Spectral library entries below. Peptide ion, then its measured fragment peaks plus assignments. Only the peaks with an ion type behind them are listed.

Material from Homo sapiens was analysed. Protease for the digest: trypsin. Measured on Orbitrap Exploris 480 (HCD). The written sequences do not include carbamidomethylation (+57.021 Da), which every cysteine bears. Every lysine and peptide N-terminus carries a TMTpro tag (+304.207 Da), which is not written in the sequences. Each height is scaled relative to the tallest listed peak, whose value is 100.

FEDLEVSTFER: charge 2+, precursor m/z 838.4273
120.081 | 46 = immonium F
158.092 | 9 = y1-NH3
175.119 | 84 = y1
243.133 | 7 = int. LE
287.134 | 7 = y2-NH3
304.160 | 7 = y2
305.214 | 39 = tag ion
424.287 | 10 = a1
434.202 | 7 = y3-NH3
451.229 | 7 = y3
452.282 | 17 = b1
535.249 | 7 = y4-NH3
552.276 | 9 = y4
581.324 | 9 = b2
639.307 | 15 = y5
696.350 | 50 = b3
738.376 | 38 = y6
809.435 | 17 = b4
829.421 | 13 = prec-H2O++
867.419 | 15 = y7
910.482 | 7 = a5
938.477 | 52 = b5
962.494 | 7 = y8-H2O
980.503 | 100 = y8
1037.543 | 20 = b6
1095.527 | 31 = y9
1106.565 | 7 = b7-H2O
1124.576 | 9 = b7
1224.573 | 19 = y10
Reliability: 0.99

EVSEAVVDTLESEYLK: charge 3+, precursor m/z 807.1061
136.075 | 20 = immonium Y
187.144 | 7 = int. TL-CO
197.128 | 8 = int. TL-H2O
199.071 | 11 = int. SE-H2O
215.102 | 4 = int. VD
215.139 | 9 = int. TL
217.082 | 12 = int. SE
243.134 | 9 = int. LE
298.139 | 16 = int. VSE-H2O
305.214 | 22 = tag ion
316.150 | 7 = int. VSE
434.257 | 8 = b1
451.319 | 100 = y1
533.324 | 13 = b2
564.403 | 53 = y2
602.345 | 5 = b3-H2O
620.357 | 7 = b3
727.466 | 34 = y3
749.398 | 37 = b4
820.436 | 95 = b5
856.508 | 10 = y4
891.506 | 5 = a6
919.504 | 80 = b6
943.542 | 21 = y5
1018.574 | 22 = b7
1072.583 | 14 = y6
1133.595 | 15 = b8
1216.634 | 13 = b9-H2O
1234.647 | 6 = b9
Reliability: 0.99

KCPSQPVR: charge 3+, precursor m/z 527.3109
158.092 | 13 = y1-NH3
175.119 | 100 = y1
257.160 | 9 = y2-NH3
305.214 | 14 = tag ion
354.213 | 31 = y3-NH3
369.261 | 13 = b1++
371.239 | 26 = y3
449.276 | 41 = b2++
499.298 | 7 = y4
532.313 | 13 = b4-H2O++
541.318 | 24 = b4++
605.347 | 50 = b5++
666.359 | 7 = y6-NH3
683.382 | 44 = y6
843.411 | 45 = y7
Reliability: 0.99

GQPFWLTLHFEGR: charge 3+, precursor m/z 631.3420
110.071 | 23 = immonium H
120.081 | 4 = immonium F
158.092 | 3 = y1-NH3
159.091 | 76 = immonium W
175.119 | 9 = y1
217.133 | 16 = int. PF-CO
232.140 | 17 = y2
245.128 | 5 = int. PF
251.149 | 3 = int. LH
257.139 | 4 = int. HF-CO
285.134 | 6 = int. HF
305.214 | 12 = tag ion
323.158 | 11 = y5++
352.197 | 7 = int. TLH
361.183 | 7 = y3
362.235 | 12 = b1
379.700 | 3 = y6++
401.218 | 3 = int. WLT
430.223 | 3 = y7++
431.207 | 3 = int. PFW
462.298 | 10 = a2
465.282 | 3 = int. LTLH
490.293 | 100 = b2
508.251 | 22 = y4
587.347 | 3 = b3
628.282 | 3 = y5-NH3
645.308 | 30 = y5
706.419 | 19 = a4
717.389 | 3 = b4-NH3
734.414 | 55 = b4
758.391 | 20 = y6
859.439 | 51 = y7
892.498 | 5 = a5
920.491 | 8 = b5
955.499 | 3 = y8-NH3
972.524 | 29 = y8
1158.602 | 18 = y9
1305.676 | 4 = y10
1402.726 | 7 = y11
Reliability: 0.99

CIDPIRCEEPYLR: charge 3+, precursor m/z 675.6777
112.087 | 3 = immonium R-NH3
136.075 | 3 = immonium Y
158.092 | 4 = y1-NH3
175.118 | 29 = y1
261.122 | 3 = int. PY
271.176 | 4 = y2-NH3
305.213 | 6 = tag ion
465.244 | 8 = b1
531.291 | 3 = y4-NH3
548.317 | 22 = y4
578.327 | 3 = b2
656.315 | 3 = int. PIRCE
658.326 | 6 = y10-NH3++
666.838 | 100 = y10++
677.360 | 6 = y5
693.354 | 48 = b3
739.357 | 9 = b9++
785.359 | 12 = int. PIRCEE
806.399 | 3 = y6
869.413 | 4 = b11++
966.432 | 11 = y7
1105.507 | 7 = y8-NH3
1315.643 | 5 = y10-NH3
Reliability: 0.99

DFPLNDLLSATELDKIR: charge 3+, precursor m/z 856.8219
120.081 | 36 = immonium F
175.119 | 40 = y1
201.123 | 9 = int. LS
230.076 | 11 = int. ND
305.214 | 36 = tag ion
325.186 | 12 = int. PLN
360.755 | 24 = y3++
420.241 | 81 = b1
440.213 | 38 = int. PLND
474.810 | 10 = y5++
539.311 | 12 = a2
567.309 | 100 = b2
668.887 | 9 = y9++
720.504 | 30 = y3
777.445 | 34 = b4
781.975 | 17 = y11++
782.476 | 21 = y11++ isotope
835.530 | 26 = y4
851.151 | 15 = prec-NH3+++
891.488 | 8 = b5
948.614 | 14 = y5
1001.577 | 32 = y15++
1006.515 | 80 = b6
1075.111 | 14 = y16++
1075.611 | 22 = y16++ isotope
1077.656 | 18 = y6
1119.599 | 26 = b7
1178.708 | 29 = y7
1249.743 | 31 = y8
1336.775 | 76 = y9
1449.859 | 35 = y10
1562.940 | 12 = y11
1792.012 | 13 = y13
Reliability: 0.99